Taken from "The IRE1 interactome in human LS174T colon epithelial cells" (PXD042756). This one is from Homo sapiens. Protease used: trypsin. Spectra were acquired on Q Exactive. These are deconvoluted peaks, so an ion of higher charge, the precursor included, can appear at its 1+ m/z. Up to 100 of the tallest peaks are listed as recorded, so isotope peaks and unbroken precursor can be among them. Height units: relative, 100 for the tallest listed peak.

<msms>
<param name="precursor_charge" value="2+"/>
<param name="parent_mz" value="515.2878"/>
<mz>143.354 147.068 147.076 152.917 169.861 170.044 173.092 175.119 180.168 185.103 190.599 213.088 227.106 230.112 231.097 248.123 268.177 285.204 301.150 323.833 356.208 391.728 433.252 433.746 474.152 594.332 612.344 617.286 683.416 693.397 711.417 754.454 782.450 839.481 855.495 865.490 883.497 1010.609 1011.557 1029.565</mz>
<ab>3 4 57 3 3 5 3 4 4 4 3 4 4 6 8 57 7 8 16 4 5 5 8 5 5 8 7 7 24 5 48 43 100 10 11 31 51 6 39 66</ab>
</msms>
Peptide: KRPETVATQ, 99%
PTMs: none; Calculated mass: 1028.5615 Da; Mass error: -0.4 ppm; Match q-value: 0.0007; Organism: Homo sapiens; Termini: one end was not made by the enzyme; Order taken from the database: K1-R2, P3-T5
Annotated peaks: 782.450 [b7]; 1029.565 [prec]; 248.123 [y2]; 147.076 [y1]; 883.497 [b8]; 711.417 [b6]; 754.454 [a7]; 865.490 [b8-H2O]; 683.416 [a6]; 301.150 [y3-H2O]; 433.252 [b8-H2O 2+]; 231.097 [y2-NH3]; 594.332 [b5-H2O]; 285.204 [b2]; 612.344 [b5]; 268.177 [b2-NH3]; 230.112 [y2-H2O]; 391.728 [b7 2+]; 693.397 [b6-H2O]; 356.208 [b6 2+]; 173.092 [internal-AT]